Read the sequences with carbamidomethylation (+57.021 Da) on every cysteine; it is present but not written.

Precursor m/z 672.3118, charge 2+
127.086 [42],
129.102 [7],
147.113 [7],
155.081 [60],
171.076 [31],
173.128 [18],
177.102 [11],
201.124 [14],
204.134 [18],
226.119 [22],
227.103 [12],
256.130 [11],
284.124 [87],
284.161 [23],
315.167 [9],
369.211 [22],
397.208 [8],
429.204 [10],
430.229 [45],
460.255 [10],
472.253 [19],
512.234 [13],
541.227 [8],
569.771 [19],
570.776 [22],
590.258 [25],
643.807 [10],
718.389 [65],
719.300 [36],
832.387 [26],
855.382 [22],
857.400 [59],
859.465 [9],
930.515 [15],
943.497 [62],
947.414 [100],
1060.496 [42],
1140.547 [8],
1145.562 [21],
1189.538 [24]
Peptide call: GPEIDIECPEGK
Confidence: high
Monoisotopic mass: 1342.6075 Da; Share of listed intensity explained: 55%; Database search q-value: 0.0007; Neutral mass: 1342.609 Da; Order taken from the database: G1-P2, P9-E10
Peak identities:
- 147.113: y1 +K
- 204.134: y2 +G
- 430.229: y4 +PE
- 590.258: y5 +C
- 719.300: y6 +E
- 832.387: y7 +I
- 947.414: y8 +D
- 1060.496: y9 +I
- 1189.538: y10 +E
- 155.081: b2 +GP
- 284.124: b3 +E
- 397.208: b4 +I
- 512.234: b5 +D
- 129.102: y1-H2O
- 315.167: y3-H2O
- 127.086: a2
- 256.130: a3
- 369.211: a4
- 227.103: internal-PE

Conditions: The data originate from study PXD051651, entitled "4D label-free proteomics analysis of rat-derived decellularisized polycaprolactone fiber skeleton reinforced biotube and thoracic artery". Material from Rattus norvegicus was analysed. The sample: material: decellularized polycaprolactone fiber reinforced biotube. Protease for the digest: trypsin. Run on Orbitrap Fusion, fragmented with HCD.